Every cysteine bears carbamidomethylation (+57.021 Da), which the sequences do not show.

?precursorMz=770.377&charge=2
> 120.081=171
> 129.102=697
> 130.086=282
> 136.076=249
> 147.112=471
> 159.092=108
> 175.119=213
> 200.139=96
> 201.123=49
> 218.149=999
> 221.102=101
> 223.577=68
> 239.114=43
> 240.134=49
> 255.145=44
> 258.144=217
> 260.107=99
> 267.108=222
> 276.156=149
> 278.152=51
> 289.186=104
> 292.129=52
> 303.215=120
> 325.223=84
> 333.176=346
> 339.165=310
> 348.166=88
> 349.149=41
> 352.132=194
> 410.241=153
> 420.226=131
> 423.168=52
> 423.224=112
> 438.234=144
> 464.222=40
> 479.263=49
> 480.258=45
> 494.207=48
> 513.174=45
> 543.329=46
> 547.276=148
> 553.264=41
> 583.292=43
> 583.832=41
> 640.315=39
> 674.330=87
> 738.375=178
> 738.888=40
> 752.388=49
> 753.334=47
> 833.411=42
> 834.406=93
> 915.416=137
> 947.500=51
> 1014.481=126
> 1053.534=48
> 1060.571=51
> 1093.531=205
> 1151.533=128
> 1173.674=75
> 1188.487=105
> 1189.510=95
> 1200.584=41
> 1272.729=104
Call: KLM[Oxidation]HVAYEEFEK [99%]
PTMs: oxidation on M3; Chemical formula: C70H106N16O21S; Matched intensity: 33%; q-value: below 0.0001; From protein: Cytoplasmic dynein 1 heavy chain 1 (Dync1h1, Q9JHU4); Position in protein: 398-409; Order not fixed by the main ion series: K1-M3, A6-E9
Peak assignments:
147.112: y1+
276.156: y2+
423.224: y3+
915.416: y7+
1014.481: y8+
1151.533: y9+
129.102: y1-H2O+
130.086: y1-NH3+
258.144: y2-H2O+
325.223: b3-CH4SO+
1053.534: b9-CH4SO+
120.081: imm F
136.076: imm Y

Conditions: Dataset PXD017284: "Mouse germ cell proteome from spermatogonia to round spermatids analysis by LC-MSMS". The biological material was derived from Mus musculus. Recorded for this sample: material: male germ cells; time: round spermatids; fraction: fraction 1. The peptides come from proteins digested with trypsin. Instrument used: Q Exactive HF. Fragmentation used: HCD.